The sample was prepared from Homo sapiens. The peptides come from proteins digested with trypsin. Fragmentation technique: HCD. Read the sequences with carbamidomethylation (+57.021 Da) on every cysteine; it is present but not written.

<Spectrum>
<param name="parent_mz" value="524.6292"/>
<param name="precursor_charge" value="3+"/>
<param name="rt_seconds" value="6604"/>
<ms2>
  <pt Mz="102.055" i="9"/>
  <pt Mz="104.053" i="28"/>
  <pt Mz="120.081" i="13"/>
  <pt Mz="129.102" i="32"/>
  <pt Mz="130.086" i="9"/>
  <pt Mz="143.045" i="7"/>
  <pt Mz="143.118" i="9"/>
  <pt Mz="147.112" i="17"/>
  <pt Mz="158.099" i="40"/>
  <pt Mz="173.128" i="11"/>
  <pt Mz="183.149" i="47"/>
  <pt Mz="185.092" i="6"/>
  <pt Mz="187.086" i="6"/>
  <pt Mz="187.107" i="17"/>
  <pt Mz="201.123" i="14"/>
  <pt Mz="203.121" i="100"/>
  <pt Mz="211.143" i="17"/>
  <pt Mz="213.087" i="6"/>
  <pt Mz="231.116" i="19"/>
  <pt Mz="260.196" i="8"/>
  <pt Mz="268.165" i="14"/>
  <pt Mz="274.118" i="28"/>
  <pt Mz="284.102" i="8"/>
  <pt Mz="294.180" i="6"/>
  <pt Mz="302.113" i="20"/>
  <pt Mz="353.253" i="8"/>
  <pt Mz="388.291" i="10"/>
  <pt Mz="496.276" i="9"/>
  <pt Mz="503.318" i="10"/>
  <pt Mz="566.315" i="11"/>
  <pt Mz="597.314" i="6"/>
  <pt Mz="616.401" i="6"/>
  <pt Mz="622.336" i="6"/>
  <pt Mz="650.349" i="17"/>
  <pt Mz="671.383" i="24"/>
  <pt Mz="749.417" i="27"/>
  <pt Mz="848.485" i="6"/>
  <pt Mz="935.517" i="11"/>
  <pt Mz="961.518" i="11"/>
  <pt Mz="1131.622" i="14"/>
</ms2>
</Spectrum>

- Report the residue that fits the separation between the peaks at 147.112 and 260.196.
  It works out to 113.084, which fits leucine or isoleucine (L/I) (residue mass 113.084).

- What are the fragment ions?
  102.055 = imm. E | 104.053 = imm. M | 129.102 = y1-H2O | 130.086 = y1-NH3 | 147.112 = y1 | 203.121 = a2 | 231.116 = b2 | 260.196 = y2 | 268.165 = PLG internal | 388.291 = y3 | 496.276 = PLGID internal | 503.318 = y4 | 566.315 = y10 2+ | 616.401 = y5 | 671.383 = y12 2+ | 961.518 = y8 | 1131.622 = y10

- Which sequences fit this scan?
  #1 MVPLGIDETIDKLK [firm]

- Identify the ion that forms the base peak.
  mz=203.121; ion=a2; description=the first 2 residues (MV), charge 1+, minus CO